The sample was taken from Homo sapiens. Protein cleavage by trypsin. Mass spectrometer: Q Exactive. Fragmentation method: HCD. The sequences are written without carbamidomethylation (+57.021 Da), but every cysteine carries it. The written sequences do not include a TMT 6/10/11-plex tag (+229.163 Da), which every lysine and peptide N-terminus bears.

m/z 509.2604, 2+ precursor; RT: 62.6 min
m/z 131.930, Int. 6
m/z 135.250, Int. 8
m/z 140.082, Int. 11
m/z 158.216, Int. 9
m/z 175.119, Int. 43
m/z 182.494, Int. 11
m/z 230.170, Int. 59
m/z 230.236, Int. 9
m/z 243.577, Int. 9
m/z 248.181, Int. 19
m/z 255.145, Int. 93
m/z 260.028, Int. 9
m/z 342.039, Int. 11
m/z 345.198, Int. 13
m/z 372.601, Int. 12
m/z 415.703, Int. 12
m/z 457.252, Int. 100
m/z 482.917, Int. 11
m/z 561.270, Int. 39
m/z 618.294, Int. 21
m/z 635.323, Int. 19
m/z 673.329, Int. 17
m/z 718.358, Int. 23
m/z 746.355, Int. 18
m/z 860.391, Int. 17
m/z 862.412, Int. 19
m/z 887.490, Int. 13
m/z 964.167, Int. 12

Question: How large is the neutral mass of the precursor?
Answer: The expression (m/z − 1.00728) × 2 evaluates to 1016.506 Da.

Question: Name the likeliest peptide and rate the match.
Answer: DTDGQPR, 95%

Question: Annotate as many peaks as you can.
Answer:
y_1	175.119
intact tag	230.170
y_2-NH3	255.145
b_1	345.198
y_4	457.252
b_3	561.270
b_4	618.294
y_6	673.329
a_5	718.358
b_5	746.355

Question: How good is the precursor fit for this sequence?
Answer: Calculated m/z 509.2618 implies an error of -2.7 ppm.

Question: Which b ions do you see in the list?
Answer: b1, b3, b4 and b5.